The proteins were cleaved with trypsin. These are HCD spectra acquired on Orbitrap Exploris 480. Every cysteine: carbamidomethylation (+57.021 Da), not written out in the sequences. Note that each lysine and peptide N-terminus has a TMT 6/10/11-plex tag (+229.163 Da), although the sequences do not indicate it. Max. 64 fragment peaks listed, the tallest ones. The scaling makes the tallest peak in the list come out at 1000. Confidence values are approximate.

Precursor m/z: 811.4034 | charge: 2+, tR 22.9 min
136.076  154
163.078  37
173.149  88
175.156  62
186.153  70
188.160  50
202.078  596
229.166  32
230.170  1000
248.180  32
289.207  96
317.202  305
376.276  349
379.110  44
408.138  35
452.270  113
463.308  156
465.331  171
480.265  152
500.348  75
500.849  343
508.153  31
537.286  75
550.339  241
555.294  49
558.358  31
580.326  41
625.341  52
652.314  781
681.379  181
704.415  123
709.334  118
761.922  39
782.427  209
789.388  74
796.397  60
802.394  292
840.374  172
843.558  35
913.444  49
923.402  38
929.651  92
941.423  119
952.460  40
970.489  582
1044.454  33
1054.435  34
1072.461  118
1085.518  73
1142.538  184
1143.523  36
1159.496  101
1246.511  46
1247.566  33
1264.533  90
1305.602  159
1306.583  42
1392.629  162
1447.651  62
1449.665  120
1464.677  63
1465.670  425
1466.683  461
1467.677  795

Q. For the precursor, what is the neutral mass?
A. 1620.792 Da [(m/z − 1.00728) × 2].

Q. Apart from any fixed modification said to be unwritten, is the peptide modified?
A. Negative.

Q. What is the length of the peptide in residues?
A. Residues: 11.

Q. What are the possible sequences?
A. SYGDGMTMSSK
Estimated confidence: 0.99
Alternatives: none close

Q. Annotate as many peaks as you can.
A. 136.076 is Y immonium; 230.170 is whole tag; 289.207 is a1; 317.202 is b1; 376.276 is y1; 452.270 is a2; 463.308 is y2; 480.265 is b2; 537.286 is b3; 550.339 is y3; 652.314 is b4; 681.379 is y4; 709.334 is b5; 782.427 is y5; 802.394 is parent-H2O++; 840.374 is b6; 941.423 is b7; 970.489 is y7; 1072.461 is b8; 1085.518 is y8; 1142.538 is y9; 1159.496 is b9; 1305.602 is y10

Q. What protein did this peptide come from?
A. Tryptophanase (EG352_14245, A0A3G5YXF0, Chryseobacterium indologenes), residues 247 to 257; it is shared, with other genes numbering 2.

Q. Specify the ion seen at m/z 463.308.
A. m/z 463.308 is identified as y2, representing the last 2 residues (SK), charge 1+.